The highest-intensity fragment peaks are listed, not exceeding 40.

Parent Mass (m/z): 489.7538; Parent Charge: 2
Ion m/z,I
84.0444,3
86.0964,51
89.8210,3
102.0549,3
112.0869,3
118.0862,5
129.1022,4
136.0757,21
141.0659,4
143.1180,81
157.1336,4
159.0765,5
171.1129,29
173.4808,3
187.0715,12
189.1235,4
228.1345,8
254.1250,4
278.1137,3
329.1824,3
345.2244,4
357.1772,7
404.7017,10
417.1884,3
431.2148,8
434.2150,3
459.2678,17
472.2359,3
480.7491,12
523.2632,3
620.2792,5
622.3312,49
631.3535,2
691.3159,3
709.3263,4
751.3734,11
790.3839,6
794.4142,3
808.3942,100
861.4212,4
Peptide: GLGEYNRAV - 99%
Elemental formula: C42H67N13O14 | Theoretical neutral mass: 977.4930 Da | Precursor error: +0.0 ppm | Bonds covered: 7 of 8 | From protein: Calmodulin-regulated spectrin-associated protein 3 (CAMSAP3, Q9P1Y5) | Protein's organism: Homo sapiens | Observed mass: 977.493 Da | Order taken from the database: G1-L2
Fragment matches:
808.3942  y7
143.1180  a2
86.0964  Imm-L/I
622.3312  y5
171.1129  b2
136.0757  Imm-Y
459.2678  y4
480.7491  prec-H2O 2+
187.0715  internal GE
751.3734  y6
404.7017  y7 2+
431.2148  b8 2+
228.1345  b3
357.1772  b4
790.3839  b7
159.0765  internal GE-CO
118.0862  y1
345.2244  y3
861.4212  b8
189.1235  y2
329.1824  a4
278.1137  internal YN
84.0444  Imm-E-H2O
112.0869  Imm-R-NH3
102.0549  Imm-E
434.2150  internal YNR

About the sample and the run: Organism(s): Homo sapiens. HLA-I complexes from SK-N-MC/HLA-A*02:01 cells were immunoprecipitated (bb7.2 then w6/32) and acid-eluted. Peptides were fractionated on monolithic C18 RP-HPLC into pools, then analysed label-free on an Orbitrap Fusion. Recorded for this sample: run type: fraction series; strain: SK-N-MC expressing HLA-A*02:01; material: cells; health: Ewing sarcoma; treatment: interferon gamma; dose: 100 IU/mL; time: 24 h; extract: HLA class I peptides (bb7.2 immunoprecipitation); fraction: 3. No protease step here; the peptides were measured undigested. Fragmentation by HCD; spectra measured on Orbitrap Fusion.